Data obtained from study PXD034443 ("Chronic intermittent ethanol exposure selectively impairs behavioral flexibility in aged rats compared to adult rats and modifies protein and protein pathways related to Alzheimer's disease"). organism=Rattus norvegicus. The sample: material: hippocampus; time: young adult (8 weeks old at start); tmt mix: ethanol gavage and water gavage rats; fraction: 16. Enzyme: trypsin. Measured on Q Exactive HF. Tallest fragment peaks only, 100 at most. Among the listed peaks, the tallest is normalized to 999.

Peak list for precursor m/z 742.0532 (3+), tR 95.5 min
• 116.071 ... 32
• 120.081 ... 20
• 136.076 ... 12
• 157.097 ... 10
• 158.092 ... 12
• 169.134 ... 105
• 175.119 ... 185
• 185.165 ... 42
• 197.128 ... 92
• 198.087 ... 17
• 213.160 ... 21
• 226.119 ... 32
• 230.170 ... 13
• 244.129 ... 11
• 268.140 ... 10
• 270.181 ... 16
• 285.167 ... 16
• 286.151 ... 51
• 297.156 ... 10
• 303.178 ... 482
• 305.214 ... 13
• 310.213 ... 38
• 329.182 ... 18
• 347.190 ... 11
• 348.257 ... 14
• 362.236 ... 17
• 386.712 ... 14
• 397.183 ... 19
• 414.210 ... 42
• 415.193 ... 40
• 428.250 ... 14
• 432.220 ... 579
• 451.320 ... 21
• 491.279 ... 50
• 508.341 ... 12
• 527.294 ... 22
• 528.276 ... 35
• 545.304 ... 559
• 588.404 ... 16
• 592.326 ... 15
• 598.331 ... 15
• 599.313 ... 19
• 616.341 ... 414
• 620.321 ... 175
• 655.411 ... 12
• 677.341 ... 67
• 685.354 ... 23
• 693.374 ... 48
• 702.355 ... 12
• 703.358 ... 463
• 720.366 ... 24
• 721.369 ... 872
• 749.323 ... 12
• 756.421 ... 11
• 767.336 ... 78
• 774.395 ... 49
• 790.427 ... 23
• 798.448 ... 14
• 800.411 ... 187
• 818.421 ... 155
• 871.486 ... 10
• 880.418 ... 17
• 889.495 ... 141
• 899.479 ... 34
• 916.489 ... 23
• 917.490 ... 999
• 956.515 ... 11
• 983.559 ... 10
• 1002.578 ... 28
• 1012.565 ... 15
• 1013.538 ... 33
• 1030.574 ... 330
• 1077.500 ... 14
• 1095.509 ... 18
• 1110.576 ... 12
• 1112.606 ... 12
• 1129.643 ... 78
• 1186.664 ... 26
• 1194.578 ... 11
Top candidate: [TMTpro]-GEETPVIVGSALC[Trioxidation]ALEQR (90%)
Elemental formula: C87[13C]7H159N23[15N]2O34S
Error: +0.0 ppm
Explained intensity: 92%
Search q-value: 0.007
Measured neutral mass: 2223.138 Da
Peak assignments: internal VG at 157.097, y1-NH3 at 158.092, internal PV-CO at 169.134, y1 at 175.119, internal VI-CO at 185.165, internal PV at 197.128, internal VI at 213.160, internal VGS-H2O at 226.119, internal VGS at 244.129, internal IVG at 270.181, y2-H2O at 285.167, y2-NH3 at 286.151, y2 at 303.178, intact tag at 305.214, internal PVI at 310.213, internal GSAL at 329.182, b1 at 362.236, y3-H2O at 414.210, y3-NH3 at 415.193, y3 at 432.220, b2 at 491.279, y4-H2O at 527.294, y4-NH3 at 528.276, y4 at 545.304, a3 at 592.326, y5-H2O at 598.331, y5-NH3 at 599.313, y5 at 616.341, b3 at 620.321, a4 at 693.374, b4-H2O at 703.358, b4 at 721.369, y6-H2O at 749.323, y6 at 767.336, a5 at 790.427, b5-H2O at 800.411, b5 at 818.421, y7 at 880.418, a6 at 889.495, b6-H2O at 899.479, b6 at 917.490, a7 at 1002.578, b7-H2O at 1012.565, b7 at 1030.574, y10-H2O at 1077.500, y10 at 1095.509, b8 at 1129.643, b9 at 1186.664, y11 at 1194.578